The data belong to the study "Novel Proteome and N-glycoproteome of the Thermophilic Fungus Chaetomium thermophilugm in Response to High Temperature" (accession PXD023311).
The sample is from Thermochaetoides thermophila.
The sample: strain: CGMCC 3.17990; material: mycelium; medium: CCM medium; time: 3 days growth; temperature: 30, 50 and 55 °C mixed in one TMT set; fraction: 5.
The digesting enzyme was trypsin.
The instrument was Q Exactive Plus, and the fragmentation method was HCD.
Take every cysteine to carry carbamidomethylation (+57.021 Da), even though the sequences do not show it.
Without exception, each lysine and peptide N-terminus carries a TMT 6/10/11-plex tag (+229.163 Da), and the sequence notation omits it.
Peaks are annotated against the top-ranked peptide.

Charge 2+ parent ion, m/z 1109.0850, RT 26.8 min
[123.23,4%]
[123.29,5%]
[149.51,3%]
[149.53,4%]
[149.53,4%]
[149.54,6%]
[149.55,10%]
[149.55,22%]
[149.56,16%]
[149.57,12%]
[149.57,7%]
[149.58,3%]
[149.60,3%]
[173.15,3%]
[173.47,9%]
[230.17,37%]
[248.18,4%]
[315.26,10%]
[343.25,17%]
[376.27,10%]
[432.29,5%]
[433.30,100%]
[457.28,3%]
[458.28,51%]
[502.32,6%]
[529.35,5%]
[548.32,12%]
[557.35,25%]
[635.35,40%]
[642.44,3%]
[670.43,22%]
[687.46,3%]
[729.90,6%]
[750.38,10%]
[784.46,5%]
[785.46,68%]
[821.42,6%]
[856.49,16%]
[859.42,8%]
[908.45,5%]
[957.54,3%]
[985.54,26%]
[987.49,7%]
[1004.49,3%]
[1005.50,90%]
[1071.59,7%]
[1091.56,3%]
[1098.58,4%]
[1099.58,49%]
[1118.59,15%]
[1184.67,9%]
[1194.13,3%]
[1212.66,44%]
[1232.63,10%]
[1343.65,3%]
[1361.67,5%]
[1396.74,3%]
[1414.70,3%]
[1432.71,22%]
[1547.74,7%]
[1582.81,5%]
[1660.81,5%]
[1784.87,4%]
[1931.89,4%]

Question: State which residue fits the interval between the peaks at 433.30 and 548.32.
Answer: The distance between the peaks is 115.02, which fits the residue mass of asparagine (N) with deamidation, 115.03.

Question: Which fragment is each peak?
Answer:
230.17: whole tag
315.26: a1
343.25: b1
376.27: y1
433.30: y2
458.28: b2
529.35: a3
548.32: y3
557.35: b3
635.35: y4
642.44: a4
670.43: b4
750.38: y5
785.46: b5
821.42: y6
856.49: b6
908.45: y7
957.54: a7
985.54: b7
987.49: y8-H2O
1005.50: y8
1071.59: a8
1099.58: b8
1118.59: y9
1184.67: a9
1212.66: b9
1232.63: y10
1343.65: y11-H2O
1361.67: y11
1396.74: b11
1414.70: y12-H2O
1432.71: y12
1547.74: y13
1582.81: b13
1660.81: y14
1784.87: b15

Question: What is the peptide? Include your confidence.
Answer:
1. IDVLDAENLPSADSN(+0.98)GK: 0.99